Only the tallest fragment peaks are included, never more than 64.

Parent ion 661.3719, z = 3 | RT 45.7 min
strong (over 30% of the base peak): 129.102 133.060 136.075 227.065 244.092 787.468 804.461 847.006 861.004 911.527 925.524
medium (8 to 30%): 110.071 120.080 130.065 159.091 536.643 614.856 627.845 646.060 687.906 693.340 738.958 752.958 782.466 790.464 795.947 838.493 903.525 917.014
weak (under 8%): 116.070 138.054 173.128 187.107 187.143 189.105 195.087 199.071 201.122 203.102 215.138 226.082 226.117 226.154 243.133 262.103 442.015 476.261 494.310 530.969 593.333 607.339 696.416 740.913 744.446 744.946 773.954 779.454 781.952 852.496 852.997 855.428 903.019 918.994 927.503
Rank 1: KKLRVFVYRNSLCIEN (high)
Modifications: none
Theoretical neutral mass: 1981.0931 Da
Share of listed intensity explained: 50%
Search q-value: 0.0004
Neutral mass: 1981.094 Da
Stretches of unproven order: L3-S11
Annotated peaks: 804.46 [b13²⁺]; 925.52 [b15²⁺]; 133.06 [y1]; 129.10 [b2²⁺]; 136.08 [immonium Y]; 861.00 [b14²⁺]; 244.09 [y2-H2O]; 120.08 [immonium F]; 795.95 [b13-NH3²⁺]; 752.96 [b12²⁺]; 917.01 [b15-NH3²⁺]; 687.91 [b11-NH3²⁺]; 744.95 [b12-NH3²⁺+i]; 853.00 [b14-NH3²⁺+i]; 215.14 [internal-IE-CO]; 696.42 [b11²⁺]; 243.13 [internal-IE]; 173.13 [internal-SL-CO]; 852.50 [b14-NH3²⁺]; 744.45 [b12-NH3²⁺]; 201.12 [internal-SL]; 918.99 [y15-NH3²⁺]; 927.50 [y15²⁺]; 262.10 [y2]

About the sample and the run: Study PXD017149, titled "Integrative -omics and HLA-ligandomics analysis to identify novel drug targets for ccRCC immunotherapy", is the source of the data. Source species: Homo sapiens. Conditions of this sample: material: tumor tissue; clinical group: clear cell renal cell carcinoma; extract: HLA class II peptides (Tü39 and L243 immunoprecipitation). Peptides analyzed as is, no protease digest. Data were collected with HCD fragmentation on LTQ Orbitrap.